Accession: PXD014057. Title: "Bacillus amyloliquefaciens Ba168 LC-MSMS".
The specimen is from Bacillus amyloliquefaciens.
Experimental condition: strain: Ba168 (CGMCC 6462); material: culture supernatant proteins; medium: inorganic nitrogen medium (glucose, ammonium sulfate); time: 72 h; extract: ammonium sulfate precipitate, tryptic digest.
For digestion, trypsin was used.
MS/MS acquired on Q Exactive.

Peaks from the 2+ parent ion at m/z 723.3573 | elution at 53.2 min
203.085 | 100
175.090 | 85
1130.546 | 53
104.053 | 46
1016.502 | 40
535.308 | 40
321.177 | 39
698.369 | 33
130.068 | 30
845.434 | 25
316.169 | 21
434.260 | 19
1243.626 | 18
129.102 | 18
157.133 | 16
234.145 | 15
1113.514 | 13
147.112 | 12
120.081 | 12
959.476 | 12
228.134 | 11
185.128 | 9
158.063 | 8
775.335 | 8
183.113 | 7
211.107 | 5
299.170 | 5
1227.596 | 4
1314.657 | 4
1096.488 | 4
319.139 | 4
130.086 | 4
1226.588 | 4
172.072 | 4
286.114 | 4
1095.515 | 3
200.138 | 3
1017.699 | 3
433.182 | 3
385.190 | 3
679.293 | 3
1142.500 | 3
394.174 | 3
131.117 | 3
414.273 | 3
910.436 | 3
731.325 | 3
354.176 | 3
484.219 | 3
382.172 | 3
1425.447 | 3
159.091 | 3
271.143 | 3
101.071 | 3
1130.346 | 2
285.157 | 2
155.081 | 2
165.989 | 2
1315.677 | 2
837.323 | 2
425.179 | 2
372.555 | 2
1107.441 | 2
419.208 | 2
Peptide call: MALNGNFYTLSSK
Reliability: very strong
Molecular formula: C64H100N16O20S; Mass error: -1.4 ppm; Cleavages seen: 12 of 12
Fragment ions:
104.053: immonium M
120.081: immonium F
129.102: y1-H2O
130.086: y1-NH3
147.112: y1
157.133: internal AL-CO
172.072: internal NG
175.090: a2
185.128: internal AL
200.138: internal LN-CO
203.085: b2
228.134: internal LN
234.145: y2
285.157: internal LNG
286.114: internal NGN
299.170: internal ALN
316.169: b3
319.139: internal GNF
321.177: y3
425.179: internal NFY
433.182: internal NGNF
434.260: y4
535.308: y5
698.369: y6
845.434: y7
959.476: y8
1016.502: y9
1113.514: y10-NH3
1130.546: y10
1243.626: y11
1314.657: y12